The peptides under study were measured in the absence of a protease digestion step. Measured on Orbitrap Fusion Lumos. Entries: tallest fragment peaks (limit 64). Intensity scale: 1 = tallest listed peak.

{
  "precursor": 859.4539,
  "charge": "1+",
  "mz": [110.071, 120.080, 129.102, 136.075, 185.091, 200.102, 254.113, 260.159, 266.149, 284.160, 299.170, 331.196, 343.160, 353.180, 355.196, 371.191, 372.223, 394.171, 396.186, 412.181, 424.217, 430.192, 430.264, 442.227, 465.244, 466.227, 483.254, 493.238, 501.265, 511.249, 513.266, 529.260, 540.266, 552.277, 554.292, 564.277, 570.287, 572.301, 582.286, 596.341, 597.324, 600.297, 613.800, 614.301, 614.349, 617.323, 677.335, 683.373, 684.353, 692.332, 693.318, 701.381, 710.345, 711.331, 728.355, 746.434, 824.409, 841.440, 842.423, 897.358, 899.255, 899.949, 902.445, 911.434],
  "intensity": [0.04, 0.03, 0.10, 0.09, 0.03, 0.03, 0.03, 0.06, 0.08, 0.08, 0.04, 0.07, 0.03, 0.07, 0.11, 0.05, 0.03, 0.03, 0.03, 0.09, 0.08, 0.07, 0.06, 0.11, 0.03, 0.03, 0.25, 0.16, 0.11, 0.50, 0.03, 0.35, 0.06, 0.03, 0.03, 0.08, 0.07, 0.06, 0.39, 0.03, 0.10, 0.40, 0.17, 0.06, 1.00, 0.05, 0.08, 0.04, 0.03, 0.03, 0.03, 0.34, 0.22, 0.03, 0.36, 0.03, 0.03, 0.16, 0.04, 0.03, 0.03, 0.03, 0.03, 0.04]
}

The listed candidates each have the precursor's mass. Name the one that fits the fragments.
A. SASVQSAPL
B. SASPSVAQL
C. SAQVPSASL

The answer is B. Count of matched b and y ions: 3 for A, 10 for B and 4 for C.

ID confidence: high
Peak identities: 260.159 -> y2; 331.196 -> y3; 430.264 -> y4; 614.349 -> y6; 701.381 -> y7; 343.160 -> b4; 430.192 -> b5; 529.260 -> b6; 600.297 -> b7; 728.355 -> b8; 596.341 -> y6-H2O; 597.324 -> y6-NH3; 683.373 -> y7-H2O; 684.353 -> y7-NH3; 412.181 -> b5-H2O; 511.249 -> b6-H2O; 582.286 -> b7-H2O; 710.345 -> b8-H2O; 711.331 -> b8-NH3; 501.265 -> a6; 572.301 -> a7; 841.440 -> parent-H2O; 842.423 -> parent-NH3; 185.091 -> int. SP; 200.102 -> int. AQ; 266.149 -> int. PSV-H2O; 284.160 -> int. PSV; 299.170 -> int. VAQ; 355.196 -> int. PSVA; 371.191 -> int. SPSV; 483.254 -> int. PSVAQ